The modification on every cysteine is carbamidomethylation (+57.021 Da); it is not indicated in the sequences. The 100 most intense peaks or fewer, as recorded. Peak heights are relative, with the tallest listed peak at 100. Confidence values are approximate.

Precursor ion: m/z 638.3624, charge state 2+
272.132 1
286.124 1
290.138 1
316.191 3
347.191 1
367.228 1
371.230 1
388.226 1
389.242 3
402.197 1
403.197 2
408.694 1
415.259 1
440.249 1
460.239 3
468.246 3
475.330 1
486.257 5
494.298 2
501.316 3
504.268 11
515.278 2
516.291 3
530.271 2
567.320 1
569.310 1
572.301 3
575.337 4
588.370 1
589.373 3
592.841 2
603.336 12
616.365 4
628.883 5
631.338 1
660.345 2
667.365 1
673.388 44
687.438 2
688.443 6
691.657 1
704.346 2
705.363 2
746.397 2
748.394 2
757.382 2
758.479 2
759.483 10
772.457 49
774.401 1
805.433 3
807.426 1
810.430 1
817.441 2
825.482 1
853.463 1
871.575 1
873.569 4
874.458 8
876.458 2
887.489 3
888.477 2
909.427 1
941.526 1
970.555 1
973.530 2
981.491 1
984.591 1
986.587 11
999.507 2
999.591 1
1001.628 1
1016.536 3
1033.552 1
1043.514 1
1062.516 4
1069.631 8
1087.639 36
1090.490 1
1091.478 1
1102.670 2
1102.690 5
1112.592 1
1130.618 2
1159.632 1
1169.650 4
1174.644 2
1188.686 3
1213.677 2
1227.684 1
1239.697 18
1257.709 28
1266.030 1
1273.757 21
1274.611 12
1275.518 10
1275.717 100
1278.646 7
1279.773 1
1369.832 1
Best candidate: STTK[hydroxyisobutyryl]VGNIEIK [0.90]
Precursor mass error: +1.6 ppm; Cleavages seen: 9 of 10; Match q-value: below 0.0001; Residues the ladder does not order: I10-K11
Assignments: 389.242 is y3 | 616.365 is y5 | 673.388 is y6 | 772.457 is y7 | 986.587 is y8 | 1087.639 is y9 | 1188.686 is y10 | 290.138 is b3 | 504.268 is b4 | 603.336 is b5 | 774.401 is b7 | 887.489 is b8 | 1016.536 is b9 | 371.230 is y3-H2O | 1069.631 is y9-H2O | 486.257 is b4-H2O | 757.382 is b7-NH3 | 999.507 is b9-NH3 | 1112.592 is b10-NH3 | 575.337 is a5 | 1275.717 is precursor | 415.259 is int. TK[hydroxyisobutyryl]V

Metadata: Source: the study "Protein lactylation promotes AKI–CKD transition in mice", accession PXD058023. Derived from Mus musculus. Digest: trypsin. MS/MS acquired on timsTOF Pro. These are deconvoluted peaks, so an ion of higher charge, the precursor included, can appear at its 1+ m/z.